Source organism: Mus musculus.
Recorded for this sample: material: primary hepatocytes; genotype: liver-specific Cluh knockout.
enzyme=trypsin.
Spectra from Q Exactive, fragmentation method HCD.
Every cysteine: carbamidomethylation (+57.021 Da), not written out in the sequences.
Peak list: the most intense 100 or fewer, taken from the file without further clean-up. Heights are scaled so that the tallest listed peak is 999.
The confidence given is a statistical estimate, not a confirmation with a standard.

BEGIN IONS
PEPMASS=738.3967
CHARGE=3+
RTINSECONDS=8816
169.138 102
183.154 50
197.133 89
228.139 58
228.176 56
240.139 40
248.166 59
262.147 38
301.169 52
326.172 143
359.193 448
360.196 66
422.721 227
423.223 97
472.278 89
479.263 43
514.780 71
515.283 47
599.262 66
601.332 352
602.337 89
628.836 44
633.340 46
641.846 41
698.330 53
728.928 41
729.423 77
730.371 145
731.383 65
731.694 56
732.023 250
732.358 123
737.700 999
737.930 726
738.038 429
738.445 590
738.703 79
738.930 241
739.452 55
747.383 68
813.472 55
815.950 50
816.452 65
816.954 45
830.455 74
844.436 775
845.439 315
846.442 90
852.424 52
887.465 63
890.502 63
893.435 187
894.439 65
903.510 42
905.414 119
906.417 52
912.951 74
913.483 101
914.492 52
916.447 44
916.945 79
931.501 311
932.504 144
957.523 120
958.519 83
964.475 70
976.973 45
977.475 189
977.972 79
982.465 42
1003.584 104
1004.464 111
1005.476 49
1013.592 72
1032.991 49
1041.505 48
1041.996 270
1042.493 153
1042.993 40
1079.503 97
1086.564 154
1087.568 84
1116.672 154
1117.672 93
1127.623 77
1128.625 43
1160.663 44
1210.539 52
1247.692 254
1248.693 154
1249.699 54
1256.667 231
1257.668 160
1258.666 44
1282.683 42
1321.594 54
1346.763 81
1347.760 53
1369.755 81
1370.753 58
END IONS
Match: LNAFREVTPVELPNCNLVK
Match confidence: 99%
Modified residues: only the fixed ones
Precursor mass error: +0.4 ppm
Share of listed intensity explained: 31%
Cleavages seen: 8 of 18
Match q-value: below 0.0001
Protein match: Serum paraoxonase/arylesterase 1 (Pon1, P52430)
Organism: Mus musculus
Precursor neutral mass: 2212.168 Da
Peak assignments:
| m/z | ion |
|---|---|
| 633.340 | y5 |
| 747.383 | y6 |
| 844.436 | y7 |
| 422.721 | y7++ |
| 957.523 | y8 |
| 479.263 | y8++ |
| 1086.564 | y9 |
| 1282.683 | y11 |
| 641.846 | y11++ |
| 830.455 | b7 |
| 931.501 | b8 |
| 514.780 | b9++ |
| 1127.623 | b10 |
| 1256.667 | b11 |
| 628.836 | b11++ |
| 1369.755 | b12 |
| 913.483 | b8-H2O |
| 903.510 | a8 |
| 326.172 | internal PVE |
| 599.262 | internal PNCNL |
| 698.330 | internal PNCNLV |
| 423.223 | y7++ isotope |
| 515.283 | b9++ isotope |
| 845.439 | y7 isotope |
| 846.442 | y7 2nd isotope |
| 914.492 | b8-H2O isotope |
| 932.504 | b8 isotope |
| 958.519 | y8 isotope |
| 1087.568 | y9 isotope |
| 1128.625 | b10 isotope |
| 1257.668 | b11 isotope |
| 1258.666 | b11 2nd isotope |
| 1370.753 | b12 isotope |
Likely also present: FFDHSGTLVMDAYEPEISR (3+), giving y5 601.332, y6 730.371, y7 893.435, b8 905.414, y8 964.475, y9 1079.503, y10 1210.539, b12 1321.594